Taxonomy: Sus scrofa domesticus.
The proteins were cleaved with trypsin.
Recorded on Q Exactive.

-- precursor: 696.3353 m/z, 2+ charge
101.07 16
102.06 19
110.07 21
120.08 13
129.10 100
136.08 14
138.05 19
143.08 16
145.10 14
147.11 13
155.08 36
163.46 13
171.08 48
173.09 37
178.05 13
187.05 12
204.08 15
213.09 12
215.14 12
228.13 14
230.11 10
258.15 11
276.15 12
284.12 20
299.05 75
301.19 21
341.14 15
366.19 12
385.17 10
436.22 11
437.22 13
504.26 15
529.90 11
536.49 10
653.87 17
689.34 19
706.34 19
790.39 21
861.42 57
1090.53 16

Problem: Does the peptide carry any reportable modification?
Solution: No, none.

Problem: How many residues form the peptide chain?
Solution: Number of residues: 13.

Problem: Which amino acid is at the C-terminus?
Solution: Residue: lysine (K).

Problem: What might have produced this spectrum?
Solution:
* ATETQATNALDEK, probability 0.99

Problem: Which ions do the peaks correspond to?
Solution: 101.07 [Q immonium]; 102.06 [E immonium]; 129.10 [y1-18]; 145.10 [a2]; 147.11 [y1]; 155.08 [b2-18]; 173.09 [b2]; 258.15 [y2-18]; 276.15 [y2]; 284.12 [b3-18]; 385.17 [b4-18]; 504.26 [y4]; 689.34 [y6]; 790.39 [y7]; 861.42 [y8]; 1090.53 [y10]

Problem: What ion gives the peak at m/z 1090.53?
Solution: Ion: y10. m/z: 1090.53. Corresponds to the last 10 residues (TQATNALDEK), charge 1+.

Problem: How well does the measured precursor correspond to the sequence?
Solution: Compared with the calculated m/z (696.3361), the error amounts to -1.1 ppm.

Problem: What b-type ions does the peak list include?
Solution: b2.